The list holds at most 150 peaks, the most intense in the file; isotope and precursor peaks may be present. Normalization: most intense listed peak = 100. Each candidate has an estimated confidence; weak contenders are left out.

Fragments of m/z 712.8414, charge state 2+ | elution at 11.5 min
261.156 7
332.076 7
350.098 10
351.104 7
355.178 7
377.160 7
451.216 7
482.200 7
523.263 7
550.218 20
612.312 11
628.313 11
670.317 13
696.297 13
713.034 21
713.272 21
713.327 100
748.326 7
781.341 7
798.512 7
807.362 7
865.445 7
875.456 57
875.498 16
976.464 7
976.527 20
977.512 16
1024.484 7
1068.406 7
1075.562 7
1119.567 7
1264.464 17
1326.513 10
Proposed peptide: DSM(ox)VTPENVAAFK (prob. 90%)
PTMs: oxidation on M3
Monoisotopic mass: 1423.6653 Da
Intensity explained: 24%
Backbone bonds with an ion: 3 of 12
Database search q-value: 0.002
Precursor neutral mass: 1423.668 Da
Fragment ions:
b3 350.098
b5 550.218
y8 875.456
y9 976.527
y10 1075.562

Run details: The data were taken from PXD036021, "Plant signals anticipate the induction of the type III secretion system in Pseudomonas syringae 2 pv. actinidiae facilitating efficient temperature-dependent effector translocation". Species: Pseudomonas syringae. The proteins had been digested by trypsin. Instrument = TripleTOF 5600.